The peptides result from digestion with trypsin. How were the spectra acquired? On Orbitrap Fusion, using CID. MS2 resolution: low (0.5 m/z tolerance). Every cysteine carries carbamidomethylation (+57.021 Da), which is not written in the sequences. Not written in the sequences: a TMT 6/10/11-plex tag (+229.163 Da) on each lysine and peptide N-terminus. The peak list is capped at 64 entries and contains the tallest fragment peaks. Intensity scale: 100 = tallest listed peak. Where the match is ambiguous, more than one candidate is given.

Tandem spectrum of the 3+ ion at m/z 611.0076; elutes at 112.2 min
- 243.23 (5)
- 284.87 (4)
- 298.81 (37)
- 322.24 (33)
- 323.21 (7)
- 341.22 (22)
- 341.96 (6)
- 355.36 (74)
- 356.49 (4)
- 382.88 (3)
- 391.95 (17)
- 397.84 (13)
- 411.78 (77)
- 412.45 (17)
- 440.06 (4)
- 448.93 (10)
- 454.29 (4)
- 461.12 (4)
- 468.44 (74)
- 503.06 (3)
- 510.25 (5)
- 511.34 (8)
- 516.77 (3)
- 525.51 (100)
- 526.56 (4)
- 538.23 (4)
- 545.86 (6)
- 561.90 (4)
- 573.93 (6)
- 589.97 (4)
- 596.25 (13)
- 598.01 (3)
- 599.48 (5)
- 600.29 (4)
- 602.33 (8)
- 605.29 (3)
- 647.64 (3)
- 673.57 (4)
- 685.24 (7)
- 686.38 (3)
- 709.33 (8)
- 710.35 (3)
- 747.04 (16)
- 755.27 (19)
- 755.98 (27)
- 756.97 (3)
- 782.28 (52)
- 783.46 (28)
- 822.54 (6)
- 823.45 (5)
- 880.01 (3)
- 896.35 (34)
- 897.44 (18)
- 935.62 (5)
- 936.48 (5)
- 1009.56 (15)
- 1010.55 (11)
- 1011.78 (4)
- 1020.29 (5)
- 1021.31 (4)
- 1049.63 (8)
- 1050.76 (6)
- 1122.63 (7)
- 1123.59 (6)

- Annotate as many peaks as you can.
  y2 = 322.24, y4 = 538.23, y5 = 685.24, y6 = 782.28, y6++ = 391.95, y7 = 896.35, y7++ = 448.93, y8 = 1009.56, y9 = 1122.63, y9++ = 561.90, b3 = 596.25, b3++ = 298.81, b4 = 709.33, b4++ = 355.36, b5 = 822.54, b5++ = 411.78, b6 = 935.62, b7 = 1049.63, b7++ = 525.51, b8++ = 573.93, b11++ = 755.27, b6++ or b2 = 468.44, y5 isotope = 686.38, b4 isotope = 710.35, y6 isotope = 783.46, y7 isotope = 897.44, y8 isotope = 1010.55, b7 isotope = 1050.76, y9 isotope = 1123.59

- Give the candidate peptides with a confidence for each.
  THQIILNPFTDFR
Reliability: 0.99

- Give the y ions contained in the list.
  y2, y4, y5, y6, y7, y8 and y9.